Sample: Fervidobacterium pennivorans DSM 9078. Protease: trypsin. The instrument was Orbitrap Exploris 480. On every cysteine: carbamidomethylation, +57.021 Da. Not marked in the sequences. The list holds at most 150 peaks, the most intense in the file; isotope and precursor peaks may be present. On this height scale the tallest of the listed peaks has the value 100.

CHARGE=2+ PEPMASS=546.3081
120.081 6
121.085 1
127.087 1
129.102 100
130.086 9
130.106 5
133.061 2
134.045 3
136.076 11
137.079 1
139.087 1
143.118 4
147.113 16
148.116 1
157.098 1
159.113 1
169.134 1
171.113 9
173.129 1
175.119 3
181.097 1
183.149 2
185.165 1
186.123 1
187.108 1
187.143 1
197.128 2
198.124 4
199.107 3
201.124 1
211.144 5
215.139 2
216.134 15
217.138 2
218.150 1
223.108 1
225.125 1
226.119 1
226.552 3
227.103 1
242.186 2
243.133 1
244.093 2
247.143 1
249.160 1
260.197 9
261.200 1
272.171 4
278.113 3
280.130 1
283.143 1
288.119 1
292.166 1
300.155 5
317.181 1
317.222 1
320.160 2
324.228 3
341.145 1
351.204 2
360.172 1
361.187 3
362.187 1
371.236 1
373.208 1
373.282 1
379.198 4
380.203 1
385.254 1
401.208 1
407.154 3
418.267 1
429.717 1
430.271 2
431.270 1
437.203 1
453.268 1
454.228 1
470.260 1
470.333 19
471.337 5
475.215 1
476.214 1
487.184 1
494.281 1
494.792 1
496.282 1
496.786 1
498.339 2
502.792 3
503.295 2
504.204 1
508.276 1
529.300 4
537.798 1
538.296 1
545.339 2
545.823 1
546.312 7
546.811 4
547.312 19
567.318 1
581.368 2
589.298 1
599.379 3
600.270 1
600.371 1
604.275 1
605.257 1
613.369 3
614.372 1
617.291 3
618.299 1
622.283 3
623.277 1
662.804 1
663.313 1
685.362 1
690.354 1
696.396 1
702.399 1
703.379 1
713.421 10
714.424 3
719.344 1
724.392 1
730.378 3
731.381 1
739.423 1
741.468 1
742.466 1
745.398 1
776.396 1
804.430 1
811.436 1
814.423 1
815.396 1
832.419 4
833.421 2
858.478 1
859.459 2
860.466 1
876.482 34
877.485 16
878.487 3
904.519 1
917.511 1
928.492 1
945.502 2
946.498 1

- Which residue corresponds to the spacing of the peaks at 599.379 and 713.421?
  Spacing 114.042 -> asparagine (N), residue mass 114.043.

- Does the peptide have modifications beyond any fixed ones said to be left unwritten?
  No, none.

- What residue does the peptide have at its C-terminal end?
  Lysine [K].

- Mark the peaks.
  147.113: y1 +K, 260.197: y2 +L, 373.282: y3 +L, 470.333: y4 +P, 599.379: y5 +E, 713.421: y6 +N, 876.482: y7 +Y, 502.792: y8++ +K, 216.134: b2 +SK, 379.198: b3 +Y, 622.283: b5 +NE, 360.172: b6++ +P, 832.419: b7 +L, 945.502: b8 +L, 129.102: y1-H2O, 130.086: y1-NH3, 242.186: y2-H2O, 581.368: y5-H2O, 696.396: y6-NH3, 858.478: y7-H2O, 859.459: y7-NH3, 494.281: y8-NH3++, 198.124: b2-H2O, 199.107: b2-NH3, 361.187: b3-H2O, 604.275: b5-H2O, 605.257: b5-NH3, 815.396: b7-NH3, 351.204: a3, 804.430: a7, 917.511: a8, 537.798: precursor-NH3++, 546.312: precursor++, 183.149: int PL-CO, 211.144: int PL, 227.103: int EP, 244.093: int NE, 278.113: int YN, 292.166: int KY, 324.228: int PLL, 341.145: int NEP, 407.154: int YNE, 453.268: int EPLL, 454.228: int NEPL, 136.076: imm. Y, 130.106: y1-H2O 13C, 137.079: imm. Y 13C, 148.116: y1 13C, 217.138: b2 13C, 261.200: y2 13C, 362.187: b3-H2O 13C, 380.203: b3 13C, 471.337: y4 13C, 503.295: y8++ 13C, 538.296: precursor-NH3++ 13C, 546.811: precursor++ 13C, 714.424: y6 13C, 833.421: b7 13C, 860.466: y7-NH3 13C, 877.485: y7 13C, 878.487: y7 13C2, 946.498: b8 13C

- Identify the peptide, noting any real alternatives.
  SKYNEPLLK
Estimated probability: 0.99